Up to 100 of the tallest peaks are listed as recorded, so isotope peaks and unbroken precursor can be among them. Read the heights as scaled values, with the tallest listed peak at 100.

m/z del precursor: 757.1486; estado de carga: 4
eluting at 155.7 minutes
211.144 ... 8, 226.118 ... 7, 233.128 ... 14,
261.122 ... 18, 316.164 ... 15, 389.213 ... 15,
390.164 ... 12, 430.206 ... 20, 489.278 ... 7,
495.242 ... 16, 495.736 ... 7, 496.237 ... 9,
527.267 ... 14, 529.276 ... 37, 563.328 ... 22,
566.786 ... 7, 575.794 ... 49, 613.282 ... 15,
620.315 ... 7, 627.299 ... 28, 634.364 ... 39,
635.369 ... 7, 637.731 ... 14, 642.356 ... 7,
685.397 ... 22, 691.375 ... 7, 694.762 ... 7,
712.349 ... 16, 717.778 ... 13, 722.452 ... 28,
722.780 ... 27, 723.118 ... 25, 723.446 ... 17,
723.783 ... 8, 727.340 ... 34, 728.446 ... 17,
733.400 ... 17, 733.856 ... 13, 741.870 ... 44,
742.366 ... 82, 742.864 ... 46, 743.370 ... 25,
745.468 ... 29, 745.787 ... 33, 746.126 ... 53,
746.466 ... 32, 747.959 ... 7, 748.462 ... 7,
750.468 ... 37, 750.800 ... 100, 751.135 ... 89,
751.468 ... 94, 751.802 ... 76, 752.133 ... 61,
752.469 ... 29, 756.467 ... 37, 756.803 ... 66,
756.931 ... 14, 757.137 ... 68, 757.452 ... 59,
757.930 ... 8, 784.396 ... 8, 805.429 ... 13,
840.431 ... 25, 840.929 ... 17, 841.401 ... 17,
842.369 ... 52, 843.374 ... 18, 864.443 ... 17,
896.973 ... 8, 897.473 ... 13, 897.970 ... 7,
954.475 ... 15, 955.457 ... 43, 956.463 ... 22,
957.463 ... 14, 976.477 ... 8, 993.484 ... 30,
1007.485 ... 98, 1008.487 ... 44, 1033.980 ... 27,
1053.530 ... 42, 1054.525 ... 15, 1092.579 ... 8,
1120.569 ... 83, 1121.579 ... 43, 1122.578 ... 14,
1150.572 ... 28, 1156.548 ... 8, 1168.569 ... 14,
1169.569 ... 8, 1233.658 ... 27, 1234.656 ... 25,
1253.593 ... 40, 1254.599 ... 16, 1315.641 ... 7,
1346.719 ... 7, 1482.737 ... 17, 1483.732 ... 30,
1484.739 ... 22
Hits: {"HIAQLAGNSDLILPVPAFNVIN[+0.9840]GGSHAGNK": 0.80, "HIAQLAGNSDLILPVPAFN[+0.9840]VINGGSHAGNK": 0.20}
The fragments leave the site open.
Observed mass: 3024.565 Da
Matched peaks (first sequence): 1007.485 -> b10; 1120.569 -> b11; 742.366 -> y15++; 842.369 -> y9; 575.794 -> y12-H2O++; 742.864 -> y15++ isotope; 1008.487 -> b10 isotope; 955.457 -> y10; 1121.579 -> b11 isotope; 634.364 -> b6; 529.276 -> int PAFNV; 727.340 -> y8; 1483.732 -> y15; 1150.572 -> y12-H2O; 1233.658 -> b12; 1234.656 -> b12 isotope; 840.431 -> y17++; 743.370 -> y15++ 2nd isotope; 563.328 -> b5; 1484.739 -> y15 isotope; 956.463 -> y10 isotope; 430.206 -> int PAFN; 843.374 -> y9 isotope; 840.929 -> y17++ isotope; 495.242 -> y15+++; 316.164 -> int PAF; 389.213 -> y4; 957.463 -> y10 2nd isotope; 1122.578 -> b11 2nd isotope; 1168.569 -> y12; 733.856 -> y15-NH3++; 897.473 -> y18++ isotope; 805.429 -> b8; 496.237 -> b10-NH3++ isotope; 1092.579 -> a11; 1169.569 -> y12 isotope; 211.144 -> int LP; 896.973 -> y18++; 495.736 -> b10-NH3++; 635.369 -> b6 isotope; 1346.719 -> b13; 642.356 -> int PAFNVI; 691.375 -> b7; 897.970 -> y18++ 2nd isotope; 1315.641 -> y13

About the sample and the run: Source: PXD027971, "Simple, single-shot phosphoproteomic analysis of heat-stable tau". The study covers Macaca mulatta and Rattus norvegicus. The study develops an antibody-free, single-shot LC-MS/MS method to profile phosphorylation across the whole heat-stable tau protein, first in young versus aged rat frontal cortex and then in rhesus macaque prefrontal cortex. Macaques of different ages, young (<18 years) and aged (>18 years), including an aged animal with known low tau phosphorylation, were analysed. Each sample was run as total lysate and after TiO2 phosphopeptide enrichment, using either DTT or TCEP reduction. The sample: material: dorsolateral prefrontal cortex; time: 15.5 years of age; age group: young; extract: heat-stable fraction, total lysate (unenriched). Digest: trypsin. Spectrometer: Q Exactive.